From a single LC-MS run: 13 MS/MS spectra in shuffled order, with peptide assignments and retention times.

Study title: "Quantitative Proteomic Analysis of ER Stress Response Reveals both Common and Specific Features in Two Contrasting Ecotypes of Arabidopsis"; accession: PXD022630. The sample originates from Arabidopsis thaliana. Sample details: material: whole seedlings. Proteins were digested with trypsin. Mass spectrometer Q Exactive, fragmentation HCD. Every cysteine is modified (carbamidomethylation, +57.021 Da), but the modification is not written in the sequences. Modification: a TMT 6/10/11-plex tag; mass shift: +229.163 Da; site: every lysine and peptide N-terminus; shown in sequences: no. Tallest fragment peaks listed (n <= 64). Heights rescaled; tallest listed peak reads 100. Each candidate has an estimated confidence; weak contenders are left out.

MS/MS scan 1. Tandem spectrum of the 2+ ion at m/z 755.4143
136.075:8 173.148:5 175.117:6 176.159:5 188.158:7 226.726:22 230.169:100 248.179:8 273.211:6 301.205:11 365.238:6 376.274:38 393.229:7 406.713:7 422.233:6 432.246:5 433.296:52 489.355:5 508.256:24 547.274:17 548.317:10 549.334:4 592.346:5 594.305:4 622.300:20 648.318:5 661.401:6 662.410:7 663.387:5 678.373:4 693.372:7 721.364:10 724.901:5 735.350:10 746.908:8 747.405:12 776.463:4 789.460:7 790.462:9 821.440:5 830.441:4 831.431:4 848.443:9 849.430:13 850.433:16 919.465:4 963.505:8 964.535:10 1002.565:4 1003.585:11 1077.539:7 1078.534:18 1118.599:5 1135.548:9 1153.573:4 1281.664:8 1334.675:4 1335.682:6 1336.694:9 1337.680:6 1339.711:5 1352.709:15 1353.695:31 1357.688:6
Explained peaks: 376.274 = y1+ +K, 433.296 = y2+ +G, 548.317 = y3+ +D, 661.401 = y4+ +L, 789.460 = y5+ +Q, 1002.565 = y7+ +NV, 393.229 = b1+ +Y, 508.256 = b2+ +N(+0.98), 622.300 = b3+ +N, 721.364 = b4+ +V, 849.430 = b5+ +Q, 1077.539 = b7+ +LD, 365.238 = a1+, 594.305 = a3+, 693.372 = a4+, 821.440 = a5+, 746.908 = parent-NH3++, 136.075 = Y immonium, 230.169 = tag ion, 747.405 = parent-NH3++ 13C
Proposed sequence: YN(+0.98)NVQLDGK, fairly high or YNDVQLDGK, very low
Eluted at 17.7 min

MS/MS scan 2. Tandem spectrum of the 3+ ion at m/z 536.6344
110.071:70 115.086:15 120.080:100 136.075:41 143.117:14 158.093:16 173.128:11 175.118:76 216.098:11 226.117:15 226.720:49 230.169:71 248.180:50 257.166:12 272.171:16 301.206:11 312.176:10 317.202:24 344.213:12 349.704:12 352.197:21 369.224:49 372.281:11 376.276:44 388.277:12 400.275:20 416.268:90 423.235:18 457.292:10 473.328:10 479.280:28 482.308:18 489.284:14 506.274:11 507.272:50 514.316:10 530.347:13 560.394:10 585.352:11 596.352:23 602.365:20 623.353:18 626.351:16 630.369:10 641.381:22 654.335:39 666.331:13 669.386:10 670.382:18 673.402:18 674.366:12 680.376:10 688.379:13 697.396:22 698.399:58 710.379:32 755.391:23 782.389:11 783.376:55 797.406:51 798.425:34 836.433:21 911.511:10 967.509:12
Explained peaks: 175.118 = y1+ +R, 423.235 = y3+ +FT, 623.353 = y5+ +SI, 312.176 = y5++, 710.379 = y6+ +S, 797.406 = y7+ +S, 967.509 = y9+ +GL, 317.202 = b1+ +S, 416.268 = b2+ +V, 641.381 = b4+ +PQ, 698.399 = b5+ +G, 158.093 = y1-NH3+, 680.376 = b5-H2O+, 388.277 = a2+, 120.080 = F immonium, 230.169 = tag ion
Proposed sequence: SVPQGLSSSIFTR, high
Eluted at 29.0 min

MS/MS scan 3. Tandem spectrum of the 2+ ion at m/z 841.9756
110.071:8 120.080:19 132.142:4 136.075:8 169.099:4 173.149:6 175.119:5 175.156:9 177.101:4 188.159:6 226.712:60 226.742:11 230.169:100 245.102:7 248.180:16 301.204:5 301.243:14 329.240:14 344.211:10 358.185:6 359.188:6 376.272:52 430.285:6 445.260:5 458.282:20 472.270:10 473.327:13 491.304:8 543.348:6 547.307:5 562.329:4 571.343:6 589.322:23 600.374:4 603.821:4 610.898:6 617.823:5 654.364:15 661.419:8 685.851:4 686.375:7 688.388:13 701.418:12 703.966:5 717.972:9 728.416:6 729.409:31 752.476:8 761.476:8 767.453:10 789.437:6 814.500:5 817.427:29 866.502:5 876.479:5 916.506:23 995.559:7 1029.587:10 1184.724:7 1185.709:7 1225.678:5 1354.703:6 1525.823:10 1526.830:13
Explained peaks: 376.272 = y1+ +K, 491.304 = y2+ +D, 654.364 = y3+ +Y, 767.453 = y4+ +I, 866.502 = y5+ +V, 995.559 = y6+ +E, 1225.678 = y8+ +MV, 1354.703 = y9+ +E, 329.240 = b1+ +V, 458.282 = b2+ +E, 589.322 = b3+ +M, 688.388 = b4+ +V, 817.427 = b5+ +E, 916.506 = b6+ +V, 1029.587 = b7+ +I, 301.243 = a1+, 430.285 = a2+, 789.437 = a5+, 136.075 = Y immonium, 230.169 = tag ion
Proposed sequence: VEMVEVIYDK, high
Eluted at 37.5 min

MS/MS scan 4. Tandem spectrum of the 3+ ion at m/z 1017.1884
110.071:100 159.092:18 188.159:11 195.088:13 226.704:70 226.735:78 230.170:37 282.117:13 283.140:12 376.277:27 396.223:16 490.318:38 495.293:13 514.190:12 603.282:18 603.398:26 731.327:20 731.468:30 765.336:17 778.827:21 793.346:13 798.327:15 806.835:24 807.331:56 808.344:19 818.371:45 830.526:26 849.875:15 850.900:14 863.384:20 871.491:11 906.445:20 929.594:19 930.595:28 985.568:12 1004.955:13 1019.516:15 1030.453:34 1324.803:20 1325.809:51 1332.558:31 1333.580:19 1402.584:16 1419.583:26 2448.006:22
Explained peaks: 376.277 = y1+ +K, 490.318 = y2+ +N, 603.398 = y3+ +L, 731.468 = y4+ +Q, 830.526 = y5+ +V, 929.594 = y6+ +V, 1324.803 = y10+, 603.282 = b3+ +DEE, 731.327 = b4+ +Q, 818.371 = b5+ +S, 1030.453 = b7+ +PD, 806.835 = b12++, 863.384 = b13++ +L, 798.327 = b12-NH3++, 195.088 = HG internal, 282.117 = SHG internal, 283.140 = PAN internal, 396.223 = LPAN internal, 495.293 = PANIV internal, 514.190 = PDWD internal, 110.071 = H immonium, 159.092 = W immonium, 230.170 = tag ion
Proposed sequence: DEEQSPDWDSHGLPANIVVQLNK, high
Eluted at 35.9 min

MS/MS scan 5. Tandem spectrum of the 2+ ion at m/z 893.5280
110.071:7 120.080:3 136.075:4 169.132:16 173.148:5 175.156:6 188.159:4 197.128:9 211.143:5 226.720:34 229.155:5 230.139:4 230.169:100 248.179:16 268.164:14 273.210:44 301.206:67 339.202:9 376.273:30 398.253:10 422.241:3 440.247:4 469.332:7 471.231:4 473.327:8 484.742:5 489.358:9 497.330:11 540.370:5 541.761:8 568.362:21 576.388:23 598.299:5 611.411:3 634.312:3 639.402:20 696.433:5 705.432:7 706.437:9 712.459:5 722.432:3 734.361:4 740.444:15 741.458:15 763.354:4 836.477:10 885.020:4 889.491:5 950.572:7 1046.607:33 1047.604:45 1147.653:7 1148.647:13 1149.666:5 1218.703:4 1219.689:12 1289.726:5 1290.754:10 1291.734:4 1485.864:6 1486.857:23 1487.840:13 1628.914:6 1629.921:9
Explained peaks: 376.273 = y1+ +K, 489.358 = y2+ +L, 576.388 = y3+ +S, 705.432 = y4+ +E, 836.477 = y5+ +M, 1046.607 = y7+ +PL, 1147.653 = y8+ +T, 1218.703 = y9+ +A, 1289.726 = y10+ +A, 301.206 = b1+ +A, 398.253 = b2+ +P, 497.330 = b3+ +V, 568.362 = b4+ +A, 639.402 = b5+ +A, 740.444 = b6+ +T, 950.572 = b8+ +PL, 722.432 = b6-H2O+, 273.210 = a1+, 469.332 = a3+, 540.370 = a4+, 611.411 = a5+, 712.459 = a6+, 885.020 = parent-NH3++, 169.132 = PV-CO internal, 197.128 = PV internal, 211.143 = PL internal, 268.164 = PVA internal, 339.202 = PVAA internal, 440.247 = PVAAT internal, 471.231 = PLME internal, 230.169 = tag ion
Proposed sequence: APVAATPLMESLK, high
Eluted at 36.5 min

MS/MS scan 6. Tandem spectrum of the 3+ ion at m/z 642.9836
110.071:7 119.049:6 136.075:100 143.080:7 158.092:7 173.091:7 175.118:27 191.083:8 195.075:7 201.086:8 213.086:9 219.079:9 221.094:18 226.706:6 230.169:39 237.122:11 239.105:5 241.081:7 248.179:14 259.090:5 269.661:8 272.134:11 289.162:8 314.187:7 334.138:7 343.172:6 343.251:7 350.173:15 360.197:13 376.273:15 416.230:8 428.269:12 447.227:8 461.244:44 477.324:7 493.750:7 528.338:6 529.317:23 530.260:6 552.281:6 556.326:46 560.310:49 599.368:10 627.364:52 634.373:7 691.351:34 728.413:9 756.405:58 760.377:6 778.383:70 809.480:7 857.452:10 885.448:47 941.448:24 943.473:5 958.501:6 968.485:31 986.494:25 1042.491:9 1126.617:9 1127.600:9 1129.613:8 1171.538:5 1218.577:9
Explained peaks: 175.118 = y1+ +R, 289.162 = y2+ +N, 360.197 = y3+ +A, 461.244 = y4+ +T, 560.310 = y5+ +V, 691.351 = y6+ +M, 778.383 = y7+ +S, 941.448 = y8+ +Y, 1042.491 = y9+ +T, 1171.538 = y10+ +E, 428.269 = b2+ +PT, 556.326 = b3+ +Q, 627.364 = b4+ +A, 756.405 = b5+ +E, 885.448 = b6+ +E, 986.494 = b7+ +T, 158.092 = y1-NH3+, 272.134 = y2-NH3+, 343.172 = y3-NH3+, 760.377 = y7-H2O+, 968.485 = b7-H2O+, 1218.577 = b9-H2O+, 599.368 = a4+, 728.413 = a5+, 857.452 = a6+, 958.501 = a7+, 173.091 = TA internal, 191.083 = SM-CO internal, 201.086 = AE internal, 219.079 = SM internal, 241.081 = EE-H2O internal, 259.090 = EE internal, 136.075 = Y immonium, 230.169 = tag ion
Proposed sequence: PTQAEETYSMVTANR, high
Eluted at 19.6 min

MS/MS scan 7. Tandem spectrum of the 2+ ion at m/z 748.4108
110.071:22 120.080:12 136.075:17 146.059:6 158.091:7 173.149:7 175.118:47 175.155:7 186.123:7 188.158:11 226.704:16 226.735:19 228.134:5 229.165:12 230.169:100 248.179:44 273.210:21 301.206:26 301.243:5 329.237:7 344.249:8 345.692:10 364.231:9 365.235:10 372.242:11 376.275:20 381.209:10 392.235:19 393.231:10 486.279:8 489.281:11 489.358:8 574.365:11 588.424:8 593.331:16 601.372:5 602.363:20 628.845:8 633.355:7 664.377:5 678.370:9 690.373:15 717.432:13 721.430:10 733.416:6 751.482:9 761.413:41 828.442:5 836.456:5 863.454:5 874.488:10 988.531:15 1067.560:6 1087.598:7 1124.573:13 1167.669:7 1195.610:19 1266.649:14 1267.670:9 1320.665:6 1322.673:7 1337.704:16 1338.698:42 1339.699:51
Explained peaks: 175.118 = y1+ +R, 863.454 = y8+, 1067.560 = y10+ +GF, 1124.573 = y11+ +G, 1195.610 = y12+ +A, 301.206 = b1+ +A, 372.242 = b2+ +A, 486.279 = b4+ +GG, 633.355 = b5+ +F, 690.373 = b6+ +G, 761.413 = b7+ +A, 874.488 = b8+ +I, 988.531 = b9+ +N, 1087.598 = b10+ +V, 158.091 = y1-NH3+, 273.210 = a1+, 344.249 = a2+, 733.416 = a7+, 120.080 = F immonium, 136.075 = Y immonium, 230.169 = tag ion
Proposed sequence: AAGGFGAINVYAR, high
Eluted at 25.8 min

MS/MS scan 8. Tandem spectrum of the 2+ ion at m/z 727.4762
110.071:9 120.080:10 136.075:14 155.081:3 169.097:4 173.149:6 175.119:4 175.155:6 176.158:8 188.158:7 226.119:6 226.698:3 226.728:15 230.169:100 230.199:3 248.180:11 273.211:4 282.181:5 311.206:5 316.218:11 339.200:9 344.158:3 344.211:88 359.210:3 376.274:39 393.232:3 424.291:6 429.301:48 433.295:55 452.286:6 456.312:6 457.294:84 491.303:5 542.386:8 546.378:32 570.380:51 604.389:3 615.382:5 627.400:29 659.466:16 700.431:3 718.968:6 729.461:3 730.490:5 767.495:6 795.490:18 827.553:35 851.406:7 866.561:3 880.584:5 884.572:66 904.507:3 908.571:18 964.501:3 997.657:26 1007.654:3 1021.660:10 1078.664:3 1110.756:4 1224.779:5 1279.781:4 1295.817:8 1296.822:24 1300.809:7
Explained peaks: 376.274 = y1+ +K, 433.295 = y2+ +G, 546.378 = y3+ +I, 659.466 = y4+ +L, 730.490 = y5+ +A, 827.553 = y6+ +P, 884.572 = y7+ +G, 997.657 = y8+ +I, 344.211 = b1+ +N, 457.294 = b2+ +I, 570.380 = b3+ +I, 627.400 = b4+ +G, 795.490 = b6+ +PA, 908.571 = b7+ +L, 1021.660 = b8+ +I, 1078.664 = b9+ +G, 316.218 = a1+, 429.301 = a2+, 542.386 = a3+, 767.495 = a6+, 880.584 = a7+, 718.968 = parent-NH3++, 155.081 = GP internal, 169.097 = PA internal, 226.119 = GPA internal, 282.181 = PAL internal, 339.200 = IGPA internal, 452.286 = PALIG internal, 230.169 = tag ion
Proposed sequence: NIIGPALIGK, high
Eluted at 35.0 min

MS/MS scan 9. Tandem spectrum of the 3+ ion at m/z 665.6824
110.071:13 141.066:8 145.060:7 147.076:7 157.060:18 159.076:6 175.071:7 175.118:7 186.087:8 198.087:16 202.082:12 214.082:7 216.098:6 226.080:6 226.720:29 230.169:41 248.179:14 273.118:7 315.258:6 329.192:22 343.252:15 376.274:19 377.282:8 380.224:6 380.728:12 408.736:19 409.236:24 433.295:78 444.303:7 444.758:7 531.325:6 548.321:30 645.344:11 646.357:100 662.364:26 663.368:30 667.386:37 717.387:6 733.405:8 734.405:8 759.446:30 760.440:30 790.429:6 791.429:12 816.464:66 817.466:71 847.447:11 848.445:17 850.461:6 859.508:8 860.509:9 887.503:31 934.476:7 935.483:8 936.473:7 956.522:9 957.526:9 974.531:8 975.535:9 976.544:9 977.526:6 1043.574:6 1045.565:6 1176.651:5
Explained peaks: 376.274 = y1+ +K, 433.295 = y2+ +G, 548.321 = y3+ +N(+0.98), 662.364 = y4+ +N, 733.405 = y5+ +A, 790.429 = y6+ +G, 847.447 = y7+ +G, 934.476 = y8+ +S, 343.252 = b1+ +L, 444.303 = b2+ +T, 531.325 = b3+ +S, 646.357 = b4+ +D, 759.446 = b5+ +L, 816.464 = b6+ +G, 887.503 = b7+ +A, 974.531 = b8+ +S, 645.344 = y4-NH3+, 956.522 = b8-H2O+, 315.258 = a1+, 859.508 = a7+, 141.066 = AS-H2O internal, 145.060 = SG internal, 147.076 = SS-CO internal, 157.060 = SS-H2O internal, 159.076 = AS internal, 175.071 = SS internal, 186.087 = AN internal, 198.087 = GAS-H2O internal, 202.082 = SGG internal, 216.098 = GAS internal, 273.118 = SGGA internal, 230.169 = tag ion, 377.282 = y1+ 13C, 935.483 = y8+ 13C, 936.473 = y8+ 13C2, 957.526 = b8-H2O+ 13C, 975.535 = b8+ 13C, 976.544 = b8+ 13C2
Proposed sequence: LTSDLGASSSGGANN(+0.98)GK, high
Eluted at 17.1 min

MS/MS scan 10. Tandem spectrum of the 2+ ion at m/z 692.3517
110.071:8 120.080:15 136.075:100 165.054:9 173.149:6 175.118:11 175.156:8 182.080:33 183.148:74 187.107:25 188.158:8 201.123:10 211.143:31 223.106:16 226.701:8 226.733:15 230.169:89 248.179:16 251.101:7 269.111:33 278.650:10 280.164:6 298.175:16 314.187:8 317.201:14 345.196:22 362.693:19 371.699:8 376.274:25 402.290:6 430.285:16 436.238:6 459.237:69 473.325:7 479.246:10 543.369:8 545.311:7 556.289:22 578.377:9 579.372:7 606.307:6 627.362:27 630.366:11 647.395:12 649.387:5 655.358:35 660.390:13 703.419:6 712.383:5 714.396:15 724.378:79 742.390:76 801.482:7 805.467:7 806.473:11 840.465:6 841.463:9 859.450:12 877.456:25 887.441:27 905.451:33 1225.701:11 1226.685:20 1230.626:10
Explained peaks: 182.080 = y1+ +Y, 269.111 = y2+ +S, 479.246 = y4+ +PI, 345.196 = b1+ +D, 459.237 = b2+ +N, 556.289 = b3+ +P, 655.358 = b4+ +V, 742.390 = b5+ +S, 905.451 = b6+ +Y, 251.101 = y2-H2O+, 724.378 = b5-H2O+, 887.441 = b6-H2O+, 317.201 = a1+, 627.362 = a4+, 714.396 = a5+, 877.456 = a6+, 183.148 = PI-CO internal, 187.107 = VS internal, 201.123 = IS internal, 211.143 = PI internal, 280.164 = PIS-H2O internal, 298.175 = PIS internal, 136.075 = Y immonium, 230.169 = tag ion
Proposed sequence: DNPVSYPISY, high
Eluted at 29.6 min

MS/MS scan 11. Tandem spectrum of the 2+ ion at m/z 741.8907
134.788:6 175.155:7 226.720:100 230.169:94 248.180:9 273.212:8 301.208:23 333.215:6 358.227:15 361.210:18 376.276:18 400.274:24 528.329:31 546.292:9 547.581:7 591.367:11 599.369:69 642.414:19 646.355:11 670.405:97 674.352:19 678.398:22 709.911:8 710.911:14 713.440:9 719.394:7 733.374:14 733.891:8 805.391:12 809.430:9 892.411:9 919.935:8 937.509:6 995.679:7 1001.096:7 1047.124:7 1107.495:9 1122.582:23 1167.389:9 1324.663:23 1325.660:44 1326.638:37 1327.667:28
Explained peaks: 376.276 = y1+ +K, 591.367 = y3+ +SQ, 678.398 = y4+ +S, 809.430 = y5+ +M, 937.509 = y6+ +Q, 1122.582 = y8+ +GQ, 361.210 = b1+ +M, 546.292 = b3+ +GQ, 674.352 = b4+ +Q, 805.391 = b5+ +M, 892.411 = b6+ +S, 1107.495 = b8+ +SQ, 333.215 = a1+, 646.355 = a4+, 733.374 = parent-NH3++, 230.169 = tag ion
Proposed sequence: MGQQMSSQK, high
Eluted at 9.2 min

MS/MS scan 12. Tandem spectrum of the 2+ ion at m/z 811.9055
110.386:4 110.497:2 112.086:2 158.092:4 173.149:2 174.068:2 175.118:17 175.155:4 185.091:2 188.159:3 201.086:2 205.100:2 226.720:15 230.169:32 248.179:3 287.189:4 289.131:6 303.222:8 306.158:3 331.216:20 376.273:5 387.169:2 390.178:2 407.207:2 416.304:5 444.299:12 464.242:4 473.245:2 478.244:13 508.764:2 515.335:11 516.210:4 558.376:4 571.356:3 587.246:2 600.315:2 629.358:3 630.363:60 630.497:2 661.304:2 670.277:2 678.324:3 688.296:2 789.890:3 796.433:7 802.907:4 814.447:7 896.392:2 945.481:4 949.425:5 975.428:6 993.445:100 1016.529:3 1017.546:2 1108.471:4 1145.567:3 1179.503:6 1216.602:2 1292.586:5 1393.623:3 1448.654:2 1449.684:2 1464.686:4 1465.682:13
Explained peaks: 175.118 = y1+ +R, 306.158 = y2+ +M, 407.207 = y3+ +T, 478.244 = y4+ +A, 678.324 = y6+ +AE, 896.392 = y8+ +SM, 993.445 = y9+ +P, 1108.471 = y10+ +D, 1179.503 = y11+ +A, 1292.586 = y12+ +L, 331.216 = b1+ +T, 444.299 = b2+ +L, 515.335 = b3+ +A, 630.363 = b4+ +D, 814.447 = b6+ +PS, 945.481 = b7+ +M, 1016.529 = b8+ +A, 1145.567 = b9+ +E, 1216.602 = b10+ +A, 158.092 = y1-NH3+, 289.131 = y2-NH3+, 390.178 = y3-NH3+, 975.428 = y9-H2O+, 796.433 = b6-H2O+, 303.222 = a1+, 416.304 = a2+, 802.907 = parent-H2O++, 185.091 = PS internal, 201.086 = AE internal, 387.169 = PSMA internal, 516.210 = PSMAE internal, 587.246 = PSMAEA internal, 112.086 = R-NH3 immonium, 230.169 = tag ion, 1017.546 = b8+ 13C
Proposed sequence: TLADPSMAEATMR, high
Eluted at 21.5 min

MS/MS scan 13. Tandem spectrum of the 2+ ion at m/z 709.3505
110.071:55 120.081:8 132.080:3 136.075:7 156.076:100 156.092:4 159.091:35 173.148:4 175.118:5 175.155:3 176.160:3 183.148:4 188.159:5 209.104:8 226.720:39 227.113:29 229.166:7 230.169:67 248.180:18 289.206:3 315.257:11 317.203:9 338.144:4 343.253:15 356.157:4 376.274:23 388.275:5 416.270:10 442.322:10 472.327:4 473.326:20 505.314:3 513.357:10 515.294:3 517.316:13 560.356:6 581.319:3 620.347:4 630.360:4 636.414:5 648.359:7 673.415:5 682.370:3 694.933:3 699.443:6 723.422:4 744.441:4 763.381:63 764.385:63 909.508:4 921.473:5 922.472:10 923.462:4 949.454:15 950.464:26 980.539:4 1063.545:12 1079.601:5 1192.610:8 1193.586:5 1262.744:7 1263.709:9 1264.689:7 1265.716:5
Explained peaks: 156.076 = y1+ +H, 227.113 = y2+ +A, 356.157 = y3+ +E, 317.203 = b1+ +S, 416.270 = b2+ +V, 517.316 = b3+ +T, 648.359 = b4+ +M, 763.381 = b5+ +D, 949.454 = b6+ +W, 209.104 = y2-H2O+, 338.144 = y3-H2O+, 289.206 = a1+, 388.275 = a2+, 921.473 = a6+, 110.071 = H immonium, 159.091 = W immonium, 230.169 = tag ion
Proposed sequence: SVTMDWLEAH, high
Eluted at 32.8 min